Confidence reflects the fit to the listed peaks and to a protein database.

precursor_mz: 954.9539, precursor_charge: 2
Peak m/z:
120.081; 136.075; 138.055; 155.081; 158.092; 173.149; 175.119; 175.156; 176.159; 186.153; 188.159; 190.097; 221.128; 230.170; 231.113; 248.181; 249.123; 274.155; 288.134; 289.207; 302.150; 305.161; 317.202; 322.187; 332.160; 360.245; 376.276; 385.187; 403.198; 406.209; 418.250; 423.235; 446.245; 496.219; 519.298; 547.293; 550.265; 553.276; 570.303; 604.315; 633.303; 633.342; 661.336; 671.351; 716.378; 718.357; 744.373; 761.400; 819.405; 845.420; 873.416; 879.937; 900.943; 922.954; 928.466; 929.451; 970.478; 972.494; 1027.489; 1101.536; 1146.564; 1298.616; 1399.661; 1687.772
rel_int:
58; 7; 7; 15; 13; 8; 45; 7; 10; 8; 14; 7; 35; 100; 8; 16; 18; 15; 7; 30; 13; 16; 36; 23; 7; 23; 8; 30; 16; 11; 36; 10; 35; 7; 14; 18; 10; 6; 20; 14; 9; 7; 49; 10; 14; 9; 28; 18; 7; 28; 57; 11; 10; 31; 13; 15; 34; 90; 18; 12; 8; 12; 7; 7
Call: [+229.1629]-SETGGM[+15.9949]EPGFTFTFR
Confidence in the match: 99%
Calculated monoisotopic mass: 1907.8927 Da
Precursor mass error: +0.3 ppm
Share of listed intensity explained: 72%
Bonds covered: 12 of 14
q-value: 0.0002
Precursor neutral mass: 1907.893 Da
Order not shown by the fragments: P8-F10
Fragment matches:
230.170  tag ion
972.494  y8
120.081  imm F
873.416  b7-CH4SO
661.336  b5
175.119  y1
317.202  b1
418.250  a2
446.245  b2
221.128  internal FT-CO
922.954  prec-CH4SO++
289.207  a1
744.373  b6-CH4SO
322.187  y2
570.303  y4
249.123  internal FT
1027.489  b9-CH4SO
547.293  b3
305.161  y2-NH3
403.198  internal PGFT
155.081  internal PG
519.298  a3
604.315  b4
158.092  y1-NH3
302.150  internal PGF
1101.536  y9
1298.616  y12-CH4SO
406.209  y3-NH3
423.235  y3
671.351  y5
550.265  internal PGFTF
231.113  internal FT-H2O
1399.661  y13-CH4SO
633.342  a5
553.276  y4-NH3

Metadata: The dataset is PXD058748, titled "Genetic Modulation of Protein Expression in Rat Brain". The sample is from Rattus norvegicus. Sample conditions: material: whole brain. For digestion, trypsin was used. The measurements used Orbitrap Fusion as the mass spectrometer and HCD for fragmentation.